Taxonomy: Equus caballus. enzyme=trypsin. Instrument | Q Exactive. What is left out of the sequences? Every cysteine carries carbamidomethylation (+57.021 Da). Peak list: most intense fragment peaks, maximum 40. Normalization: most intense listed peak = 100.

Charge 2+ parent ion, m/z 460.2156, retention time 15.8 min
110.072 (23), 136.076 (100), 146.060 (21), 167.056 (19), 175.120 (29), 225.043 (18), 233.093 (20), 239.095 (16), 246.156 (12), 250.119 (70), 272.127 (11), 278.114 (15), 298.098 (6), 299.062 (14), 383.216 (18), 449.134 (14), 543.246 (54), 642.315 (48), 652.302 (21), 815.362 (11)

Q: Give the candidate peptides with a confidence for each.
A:
- NYVCHAR: confident

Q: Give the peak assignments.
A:
110.072 immonium H
136.076 immonium Y
175.120 y1
246.156 y2
250.119 a2
272.127 y4^2+
278.114 b2
298.098 CH internal
383.216 y3
543.246 y4
642.315 y5

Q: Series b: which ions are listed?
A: b2.

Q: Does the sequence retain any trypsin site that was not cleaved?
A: Count: 0.

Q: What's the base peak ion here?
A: You are looking at immonium Y at m/z 136.076, which corresponds to the immonium ion of tyrosine.